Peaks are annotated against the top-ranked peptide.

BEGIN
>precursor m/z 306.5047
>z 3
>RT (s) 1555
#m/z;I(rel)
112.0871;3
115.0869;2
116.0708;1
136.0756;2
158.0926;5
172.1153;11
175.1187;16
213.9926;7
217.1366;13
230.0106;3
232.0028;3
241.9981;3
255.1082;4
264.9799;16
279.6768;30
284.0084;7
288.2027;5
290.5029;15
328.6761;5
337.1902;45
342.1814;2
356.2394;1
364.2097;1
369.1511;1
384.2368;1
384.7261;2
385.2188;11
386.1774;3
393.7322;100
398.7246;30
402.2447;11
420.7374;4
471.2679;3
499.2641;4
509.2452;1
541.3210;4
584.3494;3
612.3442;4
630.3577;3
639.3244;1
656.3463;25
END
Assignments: 175.1187: y_1 | 288.2027: y_2 | 402.2447: y_3 | 279.6768: y_4 2+ | 337.1902: y_5 2+ | 393.7322: y_6 2+ | 158.0926: y_1-NH3 | 384.2368: y_3-H2O | 385.2188: y_3-NH3 | 541.3210: y_4-NH3 | 656.3463: y_5-NH3 | 328.6761: y_5-NH3 2+ | 384.7261: y_6-H2O 2+ | 217.1366: a_2 | 386.1774: internal-DRN | 499.2641: internal-IDRN | 112.0871: immonium R-NH3
Best match: MIDRNLR
Assignment confidence: almost certain
Not ruled out: nothing close
Monoisotopic mass: 916.4913 Da

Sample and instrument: Biological source: Homo sapiens. The peptides come from proteins digested with trypsin. Method used for fragmentation: HCD.